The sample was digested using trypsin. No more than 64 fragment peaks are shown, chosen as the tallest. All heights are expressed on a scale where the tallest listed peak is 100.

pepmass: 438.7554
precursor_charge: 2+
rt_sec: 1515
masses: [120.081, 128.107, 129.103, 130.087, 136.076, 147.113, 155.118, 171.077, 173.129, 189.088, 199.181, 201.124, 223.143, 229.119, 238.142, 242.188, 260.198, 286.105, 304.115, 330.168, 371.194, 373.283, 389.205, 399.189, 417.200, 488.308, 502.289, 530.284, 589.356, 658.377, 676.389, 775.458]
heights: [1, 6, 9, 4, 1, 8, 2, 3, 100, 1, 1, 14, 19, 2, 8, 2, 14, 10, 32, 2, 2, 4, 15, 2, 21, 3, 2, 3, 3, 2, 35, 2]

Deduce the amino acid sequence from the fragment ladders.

The precursor appears at m/z 438.7554 with charge 2+; its neutral mass is 875.496 Da.

y series, read from the C-terminus, beginning at water plus a proton (19.018):
y1 147.113: +128.095 = K
y2 260.198: +113.085 = L/I
y3 373.283: +113.085 = L/I
y4 488.308: +115.025 = D
y5 589.356: +101.048 = T
y6 676.389: +87.033 = S
y7 775.458: +99.069 = V
Gap between the last y ion and the whole peptide (MH+): 101.05 = T

Take a proton (1.007) as the start and read the b series from the N-terminus:
b2 201.124: +200.117 = a gap that fits L/I + S, or T + V (order open)
b4 389.205: +188.081 = a gap that fits G + M, or S + T (order open)

The match is TVSTDIIK (calculated mass 875.496 Da). These steps cannot tell L from I.

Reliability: near certain, 99%
Fragment annotation:
173.129	a2
676.389	y6
304.115	internal STD
417.200	internal STDI
389.205	b4
260.198	y2
201.124	b2
286.105	internal STD-H2O
129.103	y1-H2O
147.113	y1
373.283	y3
130.087	y1-NH3
589.356	y5
488.308	y4
171.077	internal ST-H2O
775.458	y7
330.168	internal TDI
229.119	internal DI
242.188	y2-H2O
371.194	b4-H2O
658.377	y6-H2O
189.088	internal ST